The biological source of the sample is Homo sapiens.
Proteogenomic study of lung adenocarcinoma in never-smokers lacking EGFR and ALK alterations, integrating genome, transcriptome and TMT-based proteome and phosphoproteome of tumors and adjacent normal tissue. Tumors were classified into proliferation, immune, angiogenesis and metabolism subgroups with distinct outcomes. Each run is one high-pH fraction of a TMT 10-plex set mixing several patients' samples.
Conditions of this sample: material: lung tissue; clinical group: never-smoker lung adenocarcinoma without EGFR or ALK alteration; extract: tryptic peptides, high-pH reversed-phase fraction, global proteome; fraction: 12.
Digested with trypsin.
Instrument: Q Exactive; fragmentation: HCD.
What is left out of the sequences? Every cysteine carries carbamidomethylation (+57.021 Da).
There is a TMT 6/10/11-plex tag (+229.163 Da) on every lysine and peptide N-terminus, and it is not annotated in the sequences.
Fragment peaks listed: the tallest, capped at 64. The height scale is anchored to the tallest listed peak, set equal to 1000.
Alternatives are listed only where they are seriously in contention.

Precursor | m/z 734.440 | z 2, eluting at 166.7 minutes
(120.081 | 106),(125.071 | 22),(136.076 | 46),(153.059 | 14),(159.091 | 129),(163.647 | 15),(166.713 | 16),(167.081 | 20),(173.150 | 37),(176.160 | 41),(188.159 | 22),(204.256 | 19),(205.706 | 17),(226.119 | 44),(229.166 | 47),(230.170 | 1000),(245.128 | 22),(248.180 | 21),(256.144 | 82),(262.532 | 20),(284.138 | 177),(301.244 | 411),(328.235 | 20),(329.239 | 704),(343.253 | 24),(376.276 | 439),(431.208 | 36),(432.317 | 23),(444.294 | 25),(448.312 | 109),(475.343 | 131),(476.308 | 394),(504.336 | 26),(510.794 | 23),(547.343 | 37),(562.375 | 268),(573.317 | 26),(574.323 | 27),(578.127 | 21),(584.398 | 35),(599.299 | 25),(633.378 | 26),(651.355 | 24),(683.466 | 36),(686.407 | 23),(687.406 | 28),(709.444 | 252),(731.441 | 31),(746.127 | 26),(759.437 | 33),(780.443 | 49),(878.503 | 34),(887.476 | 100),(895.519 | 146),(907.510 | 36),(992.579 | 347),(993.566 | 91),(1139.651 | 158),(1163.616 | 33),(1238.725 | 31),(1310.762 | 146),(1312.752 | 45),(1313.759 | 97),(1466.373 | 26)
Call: VFPWFSVK (99%)
Molecular formula: C69[13C]8H112N12[15N]2O14
Theoretical neutral mass: 1466.8692 Da
Bonds covered: 7 of 7
Protein: Histone-lysine N-methyltransferase 2A (KMT2A, Q03164)
Location: 1765-1772
Species: Homo sapiens
Neutral mass: 1466.865 Da
Order not shown by the fragments: none
Peak identities:
(120.081 | 106) <Imm-F>,(125.071 | 22) <?>,(136.076 | 46) <?>,(153.059 | 14) <?>,(159.091 | 129) <Imm-W>,(163.647 | 15) <?>,(166.713 | 16) <?>,(167.081 | 20) <?>,(173.150 | 37) <?>,(176.160 | 41) <?>,(188.159 | 22) <?>,(204.256 | 19) <?>,(205.706 | 17) <?>,(226.119 | 44) <?>,(229.166 | 47) <?>,(230.170 | 1000) <intact tag>,(245.128 | 22) <internal FP>,(248.180 | 21) <?>,(256.144 | 82) <internal PW-28>,(262.532 | 20) <?>,(284.138 | 177) <internal PW>,(301.244 | 411) <a1>,(328.235 | 20) <?>,(329.239 | 704) <b1>,(343.253 | 24) <?>,(376.276 | 439) <y1>,(431.208 | 36) <internal FPW>,(432.317 | 23) <?>,(444.294 | 25) <?>,(448.312 | 109) <a2>,(475.343 | 131) <y2>,(476.308 | 394) <b2>,(504.336 | 26) <?>,(510.794 | 23) <?>,(547.343 | 37) <?>,(562.375 | 268) <y3>,(573.317 | 26) <?>,(574.323 | 27) <?>,(578.127 | 21) <?>,(584.398 | 35) <?>,(599.299 | 25) <?>,(633.378 | 26) <?>,(651.355 | 24) <?>,(683.466 | 36) <?>,(686.407 | 23) <?>,(687.406 | 28) <?>,(709.444 | 252) <y4>,(731.441 | 31) <a4>,(746.127 | 26) <?>,(759.437 | 33) <b4>,(780.443 | 49) <?>,(878.503 | 34) <y5-17>,(887.476 | 100) <?>,(895.519 | 146) <y5>,(907.510 | 36) <?>,(992.579 | 347) <y6>,(993.566 | 91) <?>,(1139.651 | 158) <y7>,(1163.616 | 33) <?>,(1238.725 | 31) <?>,(1310.762 | 146) <?>,(1312.752 | 45) <?>,(1313.759 | 97) <?>,(1466.373 | 26) <?>